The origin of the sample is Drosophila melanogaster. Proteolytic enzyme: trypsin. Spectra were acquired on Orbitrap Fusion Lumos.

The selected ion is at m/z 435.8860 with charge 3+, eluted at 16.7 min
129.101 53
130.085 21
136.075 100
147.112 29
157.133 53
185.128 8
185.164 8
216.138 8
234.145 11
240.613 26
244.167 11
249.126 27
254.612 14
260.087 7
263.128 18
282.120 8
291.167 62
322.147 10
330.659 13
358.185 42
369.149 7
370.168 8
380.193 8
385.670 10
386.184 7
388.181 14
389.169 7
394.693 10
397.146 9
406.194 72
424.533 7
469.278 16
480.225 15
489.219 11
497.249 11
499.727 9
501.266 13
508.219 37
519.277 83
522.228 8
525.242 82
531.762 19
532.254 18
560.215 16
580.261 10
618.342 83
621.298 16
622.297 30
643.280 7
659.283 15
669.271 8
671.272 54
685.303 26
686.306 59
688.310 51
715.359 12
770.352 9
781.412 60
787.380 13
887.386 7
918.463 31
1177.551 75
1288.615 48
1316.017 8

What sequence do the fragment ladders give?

For the precursor at m/z 435.8860 in charge state 3+, the neutral mass is 1304.636 Da.

Start at 19.018 (water plus a proton) and follow the y series from the C-terminus:
y1 147.112: +128.094 = K
y2 234.145: +87.033 = S
y3 291.167: +57.022 = G
y4 406.194: +115.027 = perhaps D
y5 519.277: +113.083 = L/I
y6 618.342: +99.065 = V
y7 781.412: +163.070 = Y
y8 918.463: +137.051 = H
y(n) 1177.551: +259.088 = possibly C(+57.02) + V, or M + Q (order not shown)
Whole peptide (MH+) minus the last y ion: 128.09 = K

b series (read from the N-terminus; start 1.007, a proton):
b(n) 388.181: +387.174 = a gap of unknown composition
b(n) 525.242: +137.061 = H
b(n) 688.310: +163.068 = Y
b(n) 787.380: +99.070 = V

Reading, N- to C-terminus: K[259.088 Da]HYVL[115.027 Da]GSK (unresolved stretches are given as masses). Read L as L or I.

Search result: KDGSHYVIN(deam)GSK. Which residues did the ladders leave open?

- DGS: calculated 259.080, observed 259.088
- N(deam): calculated 115.027, observed 115.027
The whole peptide comes to 1304.636 Da, against 1304.636 measured.

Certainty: 99%
Peak identities: Imm-Y 136.08, y5 519.28, y6 618.34, b5 525.24, y11 1177.55, y4 406.19, y3 291.17, y7 781.41, b6-NH3 671.27, y1-H2O 129.10, b6 688.31, b5-NH3 508.22, y8 918.46, y1 147.11, y1-NH3 130.09, y10++ 531.76, b5++ 263.13, b4 388.18, b5-NH3++ 254.61, y5-H2O 501.27, b7 787.38, y2 234.15, a5 497.25, b11++ 580.26, b7-NH3++ 385.67, b7-NH3 770.35, b9-NH3++ 499.73, int(DGSH) 397.15, a2 216.14, b4-H2O 370.17, int(GSH) 282.12, int(DGS) 260.09, y4-NH3 389.17